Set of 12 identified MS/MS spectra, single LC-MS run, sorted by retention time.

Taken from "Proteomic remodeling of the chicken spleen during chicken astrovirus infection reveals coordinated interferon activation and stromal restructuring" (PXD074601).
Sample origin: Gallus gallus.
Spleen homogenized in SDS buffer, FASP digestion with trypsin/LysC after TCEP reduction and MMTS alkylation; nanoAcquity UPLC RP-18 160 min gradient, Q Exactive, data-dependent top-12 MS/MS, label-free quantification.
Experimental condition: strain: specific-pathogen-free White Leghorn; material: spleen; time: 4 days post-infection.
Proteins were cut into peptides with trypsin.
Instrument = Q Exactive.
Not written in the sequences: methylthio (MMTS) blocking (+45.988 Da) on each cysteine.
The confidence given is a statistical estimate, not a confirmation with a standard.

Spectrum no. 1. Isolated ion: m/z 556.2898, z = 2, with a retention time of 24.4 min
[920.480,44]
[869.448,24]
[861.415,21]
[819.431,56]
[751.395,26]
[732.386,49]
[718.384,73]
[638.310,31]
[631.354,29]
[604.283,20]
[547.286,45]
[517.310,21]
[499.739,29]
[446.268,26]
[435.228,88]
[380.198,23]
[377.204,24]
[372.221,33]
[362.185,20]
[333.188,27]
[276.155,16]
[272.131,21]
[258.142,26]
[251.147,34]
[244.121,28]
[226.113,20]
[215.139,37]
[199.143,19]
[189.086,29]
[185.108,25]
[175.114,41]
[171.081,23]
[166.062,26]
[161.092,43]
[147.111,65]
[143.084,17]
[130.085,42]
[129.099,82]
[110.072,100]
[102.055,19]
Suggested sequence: ELHNQLTEK, probability 99%
PTMs: none
Elemental formula: C47H78N14O17
Calculated monoisotopic mass: 1110.5669 Da
Error: -1.7 ppm
Intensity explained: 42%
Fragment assignments:
mz,ion
102.06,a1
110.07,imm(H)
130.09,y1-NH3
147.11,y1
215.14,a2
258.14,y2-H2O
276.16,y2
362.19,b3-H2O
377.20,y3
380.20,b3
435.23,y7++
547.29,prec-H2O++
604.28,b5-H2O
732.39,y6
869.45,y7
Probable co-eluting peptide: TSTTSNALASR [z=2] - b2 189.09, y3 333.19, y5 517.31, y6 631.35, y7 718.38, y8 819.43, y9 920.48

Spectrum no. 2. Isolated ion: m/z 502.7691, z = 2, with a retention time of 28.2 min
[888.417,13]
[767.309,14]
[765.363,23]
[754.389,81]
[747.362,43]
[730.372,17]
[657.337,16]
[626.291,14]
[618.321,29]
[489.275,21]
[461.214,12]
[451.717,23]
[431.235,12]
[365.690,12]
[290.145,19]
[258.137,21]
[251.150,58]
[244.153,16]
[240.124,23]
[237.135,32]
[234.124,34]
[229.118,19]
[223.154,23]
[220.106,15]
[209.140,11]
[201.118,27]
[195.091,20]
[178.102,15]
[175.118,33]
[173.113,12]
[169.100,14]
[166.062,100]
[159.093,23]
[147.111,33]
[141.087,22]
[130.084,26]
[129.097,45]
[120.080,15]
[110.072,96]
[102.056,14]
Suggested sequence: IHPPEHFK, probability 98%
PTMs: none
Elemental formula: C48H69N13O11
Calculated monoisotopic mass: 1003.5240 Da
Error: -0.3 ppm
Intensity explained: 35%
Fragment assignments:
mz,ion
102.06,imm(E)
110.07,imm(H)
120.08,imm(F)
130.08,y1-NH3
147.11,y1
223.15,a2
251.15,b2
431.24,y3
461.21,HPPE internal
657.34,y5
754.39,y6

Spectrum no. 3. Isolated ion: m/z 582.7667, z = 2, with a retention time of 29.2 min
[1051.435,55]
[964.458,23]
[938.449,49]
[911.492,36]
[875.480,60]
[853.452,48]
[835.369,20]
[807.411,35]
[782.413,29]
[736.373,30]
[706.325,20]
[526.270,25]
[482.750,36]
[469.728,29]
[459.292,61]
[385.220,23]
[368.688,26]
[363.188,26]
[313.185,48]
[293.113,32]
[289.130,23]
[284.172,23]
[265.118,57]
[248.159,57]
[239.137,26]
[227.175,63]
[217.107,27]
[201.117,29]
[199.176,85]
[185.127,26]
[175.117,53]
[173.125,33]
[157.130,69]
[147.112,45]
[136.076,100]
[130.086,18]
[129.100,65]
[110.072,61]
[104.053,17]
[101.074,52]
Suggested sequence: ISEEDEVDTK, probability 99%
PTMs: none
Elemental formula: C47H77N11O23
Calculated monoisotopic mass: 1163.5194 Da
Error: -0.5 ppm
Intensity explained: 17%
Fragment assignments:
mz,ion
130.09,y1-NH3
147.11,y1
173.13,a2
248.16,y2
363.19,y3
706.33,y6
835.37,y7
1051.44,y9

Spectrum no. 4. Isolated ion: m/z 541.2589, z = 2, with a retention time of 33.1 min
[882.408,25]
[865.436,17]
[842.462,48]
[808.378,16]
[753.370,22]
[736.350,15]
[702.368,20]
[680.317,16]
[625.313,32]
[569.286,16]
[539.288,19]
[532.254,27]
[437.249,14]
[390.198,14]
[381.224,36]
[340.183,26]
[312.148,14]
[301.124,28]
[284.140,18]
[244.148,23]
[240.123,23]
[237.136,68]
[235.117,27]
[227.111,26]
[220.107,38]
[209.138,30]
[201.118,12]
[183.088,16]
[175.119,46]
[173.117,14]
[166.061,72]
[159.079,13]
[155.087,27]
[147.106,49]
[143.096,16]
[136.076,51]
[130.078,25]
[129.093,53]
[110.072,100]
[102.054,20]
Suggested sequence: QAEQGMYVR, probability 99%
PTMs: none
Elemental formula: C45H72N14O15S
Calculated monoisotopic mass: 1080.5022 Da
Error: +0.9 ppm
Intensity explained: 22%
Fragment assignments:
mz,ion
102.05,imm(E)
136.08,imm(Y)
175.12,y1
437.25,y3
532.25,prec-H2O++
625.31,y5
736.35,y6-NH3
753.37,y6
882.41,y7

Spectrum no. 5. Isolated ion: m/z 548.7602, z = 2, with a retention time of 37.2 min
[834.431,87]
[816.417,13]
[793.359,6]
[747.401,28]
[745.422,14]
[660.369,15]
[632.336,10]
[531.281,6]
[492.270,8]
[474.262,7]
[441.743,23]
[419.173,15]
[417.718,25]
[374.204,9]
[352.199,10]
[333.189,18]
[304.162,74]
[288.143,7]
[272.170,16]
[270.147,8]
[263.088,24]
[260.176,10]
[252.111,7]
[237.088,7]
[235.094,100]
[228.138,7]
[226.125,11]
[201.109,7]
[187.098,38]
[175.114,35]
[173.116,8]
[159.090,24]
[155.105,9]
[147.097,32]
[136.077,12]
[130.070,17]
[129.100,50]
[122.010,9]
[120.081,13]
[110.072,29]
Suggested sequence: CLSSLKDER, probability 99%
PTMs: only the fixed ones
Elemental formula: C43H77N13O16S2
Calculated monoisotopic mass: 1095.5053 Da
Error: +0.5 ppm
Intensity explained: 47%
Fragment assignments:
mz,ion
122.01,a1
235.09,a2
263.09,b2
304.16,y2
374.20,y6++
417.72,y7++
474.26,y8++
660.37,y5
747.40,y6
793.36,b7
816.42,y7-H2O
834.43,y7

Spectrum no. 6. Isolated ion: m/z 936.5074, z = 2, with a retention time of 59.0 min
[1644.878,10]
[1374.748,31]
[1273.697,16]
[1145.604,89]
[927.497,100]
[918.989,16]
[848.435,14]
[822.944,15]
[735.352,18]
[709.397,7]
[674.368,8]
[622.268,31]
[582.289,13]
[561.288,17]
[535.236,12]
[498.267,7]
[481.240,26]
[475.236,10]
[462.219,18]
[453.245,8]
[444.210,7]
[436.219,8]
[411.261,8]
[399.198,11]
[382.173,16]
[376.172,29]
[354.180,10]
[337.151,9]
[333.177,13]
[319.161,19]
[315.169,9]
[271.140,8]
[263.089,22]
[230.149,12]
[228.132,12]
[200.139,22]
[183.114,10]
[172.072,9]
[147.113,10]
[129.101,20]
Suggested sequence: QVGNVTKPTVIISSEGDK, probability 99%
PTMs: none
Elemental formula: C80H138N22O29
Calculated monoisotopic mass: 1871.0000 Da
Error: +0.1 ppm
Intensity explained: 73%
Fragment assignments:
mz,ion
129.10,y1-H2O
147.11,y1
172.07,GN internal
200.14,a2
228.13,b2
230.15,TK internal
271.14,VGN internal
319.16,y3
382.17,b4-NH3
399.20,b4
411.26,PTVI internal
481.24,b5-NH3
498.27,b5
535.24,y5
582.29,b6-NH3
622.27,y6
709.40,b7-H2O
735.35,y7
822.94,y16++
848.44,y8
927.50,prec-H2O++
1145.60,y11
1273.70,y12
1374.75,y13
1644.88,y16

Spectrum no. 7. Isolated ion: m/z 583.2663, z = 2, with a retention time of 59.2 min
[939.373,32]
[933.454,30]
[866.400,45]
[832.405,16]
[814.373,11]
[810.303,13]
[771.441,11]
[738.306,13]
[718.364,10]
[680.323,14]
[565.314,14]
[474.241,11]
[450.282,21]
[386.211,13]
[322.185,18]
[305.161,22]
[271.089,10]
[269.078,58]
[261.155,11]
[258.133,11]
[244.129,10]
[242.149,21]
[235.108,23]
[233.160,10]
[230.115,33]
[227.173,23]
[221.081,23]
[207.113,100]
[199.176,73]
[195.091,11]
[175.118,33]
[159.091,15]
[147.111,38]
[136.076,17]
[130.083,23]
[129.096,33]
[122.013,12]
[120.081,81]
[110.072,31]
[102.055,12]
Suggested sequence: LLEECEQQK, probability 90%
PTMs: only the fixed ones
Elemental formula: C47H80N12O18S2
Calculated monoisotopic mass: 1164.5155 Da
Error: +2.2 ppm
Intensity explained: 12%
Fragment assignments:
mz,ion
102.06,imm(E)
147.11,y1
227.17,b2
810.30,y6
939.37,y7

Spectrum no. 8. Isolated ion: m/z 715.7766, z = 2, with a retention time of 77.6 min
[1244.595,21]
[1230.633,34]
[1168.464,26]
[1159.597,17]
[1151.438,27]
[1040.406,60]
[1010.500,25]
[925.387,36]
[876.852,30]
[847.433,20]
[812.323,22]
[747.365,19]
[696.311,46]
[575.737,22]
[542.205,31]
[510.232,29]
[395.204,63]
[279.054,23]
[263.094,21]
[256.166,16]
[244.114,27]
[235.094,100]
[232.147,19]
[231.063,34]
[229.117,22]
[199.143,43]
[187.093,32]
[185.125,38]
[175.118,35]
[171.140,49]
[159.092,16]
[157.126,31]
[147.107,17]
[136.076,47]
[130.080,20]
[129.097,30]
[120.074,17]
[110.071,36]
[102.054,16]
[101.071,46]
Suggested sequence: CLQDNDWDYGR, probability 99%
PTMs: only the fixed ones
Elemental formula: C59H83N17O21S2
Calculated monoisotopic mass: 1429.5391 Da
Error: -0.3 ppm
Intensity explained: 44%
Fragment assignments:
mz,ion
101.07,imm(Q)
136.08,imm(Y)
159.09,imm(W)
175.12,y1
235.09,a2
395.20,y3
510.23,y4
575.74,y9-H2O++
696.31,y5
925.39,y7
1040.41,y8
1151.44,y9-NH3
1168.46,y9

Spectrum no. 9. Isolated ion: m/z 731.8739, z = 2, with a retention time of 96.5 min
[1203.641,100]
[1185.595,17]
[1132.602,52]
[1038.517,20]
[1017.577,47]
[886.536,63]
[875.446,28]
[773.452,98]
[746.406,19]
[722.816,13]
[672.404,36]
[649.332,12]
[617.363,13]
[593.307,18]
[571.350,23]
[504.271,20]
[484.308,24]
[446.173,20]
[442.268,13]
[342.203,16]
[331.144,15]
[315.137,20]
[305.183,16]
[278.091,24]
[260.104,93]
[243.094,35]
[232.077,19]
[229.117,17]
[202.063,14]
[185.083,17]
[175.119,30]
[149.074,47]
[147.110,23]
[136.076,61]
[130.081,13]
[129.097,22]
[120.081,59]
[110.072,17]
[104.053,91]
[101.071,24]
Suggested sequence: MQADMLTTSPLVR, probability 99%
PTMs: none
Elemental formula: C61H107N17O20S2
Calculated monoisotopic mass: 1461.7320 Da
Error: +0.9 ppm
Intensity explained: 53%
Fragment assignments:
mz,ion
101.07,imm(Q)
104.05,imm(M)
175.12,y1
260.10,b2
331.14,b3
446.17,b4
571.35,y5
672.40,y6
773.45,y7
886.54,y8
1017.58,y9
1132.60,y10
1203.64,y11
Probable co-eluting peptide: QCFYEEIAQGTK [z=2] - y3 305.18, y6 617.36, y7 746.41, y8 875.45, y9 1038.52

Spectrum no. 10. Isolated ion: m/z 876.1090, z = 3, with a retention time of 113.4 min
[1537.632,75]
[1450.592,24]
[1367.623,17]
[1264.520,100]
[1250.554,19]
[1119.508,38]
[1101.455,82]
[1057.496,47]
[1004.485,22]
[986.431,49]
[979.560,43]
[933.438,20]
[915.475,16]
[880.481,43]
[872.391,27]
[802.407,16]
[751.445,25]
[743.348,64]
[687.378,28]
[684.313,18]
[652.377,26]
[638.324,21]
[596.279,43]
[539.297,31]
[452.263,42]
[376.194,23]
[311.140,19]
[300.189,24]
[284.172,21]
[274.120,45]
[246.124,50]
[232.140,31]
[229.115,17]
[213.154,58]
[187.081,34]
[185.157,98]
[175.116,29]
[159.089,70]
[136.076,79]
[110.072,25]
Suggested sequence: TDGSFVVHDVPSGSYVVEVISPAHK, probability 90%
PTMs: none
Elemental formula: C118H180N30O38
Calculated monoisotopic mass: 2625.3075 Da
Error: -0.9 ppm
Intensity explained: 27%
Fragment assignments:
mz,ion
110.07,imm(H)
136.08,imm(Y)
284.17,y2
452.26,y4
539.30,y5
652.38,y6
684.31,b14-H2O++
751.45,y7
880.48,y8
979.56,y9
1057.50,b10
1367.62,b14-H2O
Probable co-eluting peptide: DAEDAMDAMDGAVLDGR [z=2] - y2 232.14, y7 687.38, y8 802.41, y10 1004.49, y11 1119.51, y12 1250.55

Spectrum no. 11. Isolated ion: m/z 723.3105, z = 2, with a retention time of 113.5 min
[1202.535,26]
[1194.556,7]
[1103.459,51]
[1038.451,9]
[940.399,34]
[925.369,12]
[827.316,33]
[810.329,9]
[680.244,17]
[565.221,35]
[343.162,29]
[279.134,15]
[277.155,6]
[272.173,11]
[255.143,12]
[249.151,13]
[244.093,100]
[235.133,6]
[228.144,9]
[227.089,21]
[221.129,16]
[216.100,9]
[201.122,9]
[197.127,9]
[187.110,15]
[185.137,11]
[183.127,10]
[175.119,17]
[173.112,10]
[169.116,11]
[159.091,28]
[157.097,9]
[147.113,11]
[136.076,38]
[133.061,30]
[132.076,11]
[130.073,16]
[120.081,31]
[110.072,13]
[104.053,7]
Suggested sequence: DQVYLFDSGCPR, probability 99%
PTMs: only the fixed ones
Elemental formula: C62H92N16O20S2
Calculated monoisotopic mass: 1444.6115 Da
Error: -3.5 ppm
Intensity explained: 59%
Fragment assignments:
mz,ion
120.08,imm(F)
136.08,imm(Y)
175.12,y1
216.10,a2
244.09,b2
255.14,y2-NH3
272.17,y2
277.16,YL internal
343.16,b3
565.22,y5
680.24,y6
827.32,y7
940.40,y8
1103.46,y9
1202.54,y10

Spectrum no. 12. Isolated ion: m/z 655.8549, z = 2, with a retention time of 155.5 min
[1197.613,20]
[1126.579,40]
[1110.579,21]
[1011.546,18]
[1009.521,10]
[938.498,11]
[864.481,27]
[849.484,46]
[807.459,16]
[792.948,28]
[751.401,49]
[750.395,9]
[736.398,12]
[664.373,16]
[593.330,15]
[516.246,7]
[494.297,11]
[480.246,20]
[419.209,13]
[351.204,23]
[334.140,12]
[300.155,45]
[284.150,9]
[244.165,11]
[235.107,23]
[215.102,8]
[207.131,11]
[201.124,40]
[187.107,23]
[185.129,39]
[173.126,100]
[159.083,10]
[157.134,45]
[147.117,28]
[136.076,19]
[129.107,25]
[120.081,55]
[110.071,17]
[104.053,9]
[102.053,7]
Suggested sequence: IADFLSALEGFK, probability 99%
PTMs: none
Elemental formula: C62H95N13O18
Calculated monoisotopic mass: 1309.6918 Da
Error: +2.6 ppm
Intensity explained: 49%
Fragment assignments:
mz,ion
120.08,imm(F)
157.13,a2
185.13,b2
201.12,LS internal
300.16,b3
334.14,ADF internal
351.20,y3
480.25,y4
593.33,y5
664.37,y6
751.40,y7
864.48,y8
1011.55,y9
1126.58,y10
1197.61,y11